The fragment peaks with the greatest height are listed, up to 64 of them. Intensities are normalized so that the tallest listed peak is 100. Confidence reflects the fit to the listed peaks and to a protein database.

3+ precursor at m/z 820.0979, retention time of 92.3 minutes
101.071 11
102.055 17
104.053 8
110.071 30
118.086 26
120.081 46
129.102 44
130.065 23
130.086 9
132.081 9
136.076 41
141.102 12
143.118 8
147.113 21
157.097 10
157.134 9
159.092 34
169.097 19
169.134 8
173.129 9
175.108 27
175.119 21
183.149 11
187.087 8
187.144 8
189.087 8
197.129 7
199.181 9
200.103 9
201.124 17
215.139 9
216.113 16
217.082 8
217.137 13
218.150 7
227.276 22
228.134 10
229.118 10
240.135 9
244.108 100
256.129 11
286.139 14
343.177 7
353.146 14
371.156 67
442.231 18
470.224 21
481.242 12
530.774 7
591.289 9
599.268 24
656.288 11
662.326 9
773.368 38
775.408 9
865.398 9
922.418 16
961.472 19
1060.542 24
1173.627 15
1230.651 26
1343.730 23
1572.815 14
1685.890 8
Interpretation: GWVPDGAIHAIADVLGIPASDVEGV, probable, 90%
Chemical formula: C111H172N28O35
Theoretical neutral mass: 2457.2540 Da
Precursor mass error: +7.3 ppm
Share of listed intensity explained: 41%
Cleavages seen: 6 of 24
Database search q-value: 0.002
Residues the ladder does not order: G1-W2, P4-G16, P18-E23
Fragment ions:
102.055 imm(E)
110.071 imm(H)
118.086 y_1
157.097 y_2-H2O
159.092 imm(W)
175.108 y_2
216.113 a_2
244.108 b_2
256.129 int(PAS)
286.139 y_3-H2O
343.177 b_3
371.156 int(PASD)
470.224 int(PASDV)
591.289 int(PDGAIH)
599.268 int(PASDVE)
773.368 y_8
1572.815 b_16
1685.890 b_17

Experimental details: Proteins were digested with trypsin. For these spectra the fragmentation method was HCD.